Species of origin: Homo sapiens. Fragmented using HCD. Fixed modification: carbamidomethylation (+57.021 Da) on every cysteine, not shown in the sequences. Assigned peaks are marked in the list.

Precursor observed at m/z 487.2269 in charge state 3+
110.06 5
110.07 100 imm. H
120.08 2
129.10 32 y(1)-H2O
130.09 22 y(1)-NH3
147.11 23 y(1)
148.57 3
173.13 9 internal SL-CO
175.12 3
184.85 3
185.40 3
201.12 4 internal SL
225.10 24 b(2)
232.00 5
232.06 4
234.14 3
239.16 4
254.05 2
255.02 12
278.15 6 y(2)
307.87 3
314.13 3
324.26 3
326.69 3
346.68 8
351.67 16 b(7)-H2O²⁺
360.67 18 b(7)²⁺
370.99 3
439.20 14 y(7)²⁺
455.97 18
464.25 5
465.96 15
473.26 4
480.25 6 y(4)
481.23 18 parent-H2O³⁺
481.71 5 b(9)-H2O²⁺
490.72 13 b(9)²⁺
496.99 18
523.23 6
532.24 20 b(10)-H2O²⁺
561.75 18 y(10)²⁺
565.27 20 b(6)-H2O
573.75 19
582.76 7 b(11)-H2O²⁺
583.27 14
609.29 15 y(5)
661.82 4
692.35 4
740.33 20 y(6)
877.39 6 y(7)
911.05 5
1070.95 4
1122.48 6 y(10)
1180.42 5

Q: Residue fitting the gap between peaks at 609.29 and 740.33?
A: Observed difference: 131.04. Matching residue: methionine (M). Residue mass: 131.04.

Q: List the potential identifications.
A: HSLSASHMETTMK [0.99]

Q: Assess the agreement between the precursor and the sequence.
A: The error is -0.5 ppm relative to the theoretical m/z of 487.2271.